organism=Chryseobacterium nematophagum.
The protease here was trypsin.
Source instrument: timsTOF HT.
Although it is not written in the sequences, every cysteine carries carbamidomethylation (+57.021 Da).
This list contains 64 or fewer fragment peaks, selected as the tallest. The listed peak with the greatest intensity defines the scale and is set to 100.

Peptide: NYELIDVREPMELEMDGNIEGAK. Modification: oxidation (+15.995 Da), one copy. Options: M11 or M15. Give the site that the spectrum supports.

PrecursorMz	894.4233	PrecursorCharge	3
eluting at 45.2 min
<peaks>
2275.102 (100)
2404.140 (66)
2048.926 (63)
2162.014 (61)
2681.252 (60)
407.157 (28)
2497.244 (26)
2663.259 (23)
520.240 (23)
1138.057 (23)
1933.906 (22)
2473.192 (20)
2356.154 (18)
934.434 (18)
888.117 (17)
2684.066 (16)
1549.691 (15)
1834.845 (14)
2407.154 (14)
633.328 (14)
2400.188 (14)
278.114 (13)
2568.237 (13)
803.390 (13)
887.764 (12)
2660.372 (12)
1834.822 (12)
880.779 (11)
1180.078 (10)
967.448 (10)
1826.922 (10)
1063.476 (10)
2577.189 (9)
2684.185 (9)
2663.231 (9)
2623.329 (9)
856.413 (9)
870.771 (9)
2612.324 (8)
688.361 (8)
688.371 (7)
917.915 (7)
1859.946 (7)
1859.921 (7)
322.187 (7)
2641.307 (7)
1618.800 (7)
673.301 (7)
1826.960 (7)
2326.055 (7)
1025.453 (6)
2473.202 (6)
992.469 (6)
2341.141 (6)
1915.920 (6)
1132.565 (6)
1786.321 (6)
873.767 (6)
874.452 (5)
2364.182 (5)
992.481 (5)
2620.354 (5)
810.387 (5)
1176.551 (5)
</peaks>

M11, not M15, is consistent with y9 at 934.434, y10 at 1063.476 and b13 at 1618.800. So it is M11: NYELIDVREPM[+15.9949]ELEMDGNIEGAK.

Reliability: high, 99%
Identified fragments: {"b2": 278.114, "b3": 407.157, "b4": 520.240, "b5": 633.328, "y7": 688.361, "y8": 803.390, "y16 2+": 917.915, "y9": 934.434, "y17 2+": 967.448, "y10": 1063.476, "b9": 1132.565, "y20 2+": 1138.057, "y11": 1176.551, "y14": 1549.691, "b13": 1618.800, "y16": 1834.822, "y17": 1933.906, "y18": 2048.926, "y19": 2162.014, "y20": 2275.102, "y21": 2404.140, "p": 2681.252}